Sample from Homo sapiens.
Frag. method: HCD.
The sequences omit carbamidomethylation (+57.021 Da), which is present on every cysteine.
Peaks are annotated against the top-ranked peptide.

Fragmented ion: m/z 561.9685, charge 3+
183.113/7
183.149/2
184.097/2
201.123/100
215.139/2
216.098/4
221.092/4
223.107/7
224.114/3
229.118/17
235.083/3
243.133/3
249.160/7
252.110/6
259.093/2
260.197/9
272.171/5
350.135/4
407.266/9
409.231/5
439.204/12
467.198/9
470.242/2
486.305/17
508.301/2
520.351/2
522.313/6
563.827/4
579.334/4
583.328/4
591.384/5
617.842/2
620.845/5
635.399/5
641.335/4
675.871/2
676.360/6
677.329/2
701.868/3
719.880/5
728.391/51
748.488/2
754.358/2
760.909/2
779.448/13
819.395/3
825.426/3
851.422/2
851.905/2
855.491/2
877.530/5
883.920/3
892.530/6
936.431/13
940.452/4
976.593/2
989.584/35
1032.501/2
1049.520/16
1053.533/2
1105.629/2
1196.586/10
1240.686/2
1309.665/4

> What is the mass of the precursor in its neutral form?
1682.884 Da [(m/z − 1.00728) × 3].

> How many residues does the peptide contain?
15 residues in total.

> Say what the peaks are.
{"260.197": "y2", "407.266": "y3", "520.351": "y4", "591.384": "y5", "779.448": "y7", "892.530": "y8", "989.584": "y9", "563.827": "y10(2+)", "1240.686": "y11", "620.845": "y11(2+)", "728.391": "y13(2+)", "229.118": "b2", "676.360": "y12-17(2+)", "719.880": "y13-17(2+)", "201.123": "a2", "216.098": "SQ internal", "224.114": "NH-28 internal", "252.110": "NH internal", "467.198": "SQNH internal", "470.242": "PLGMA internal", "583.328": "PLGMAI internal"}

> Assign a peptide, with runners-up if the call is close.
DLSQNHPLGMAIFLK, probability 99%

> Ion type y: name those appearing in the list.
y2, y3, y4, y5, y7, y8, y9, y10, y11 and y13.

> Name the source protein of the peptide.
Fatty acid synthase (FASN, P49327), residues 1773 to 1787.

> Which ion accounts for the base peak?
The peak at m/z 201.123 comes from a2, that is, the first 2 residues (DL), charge 1+, minus CO.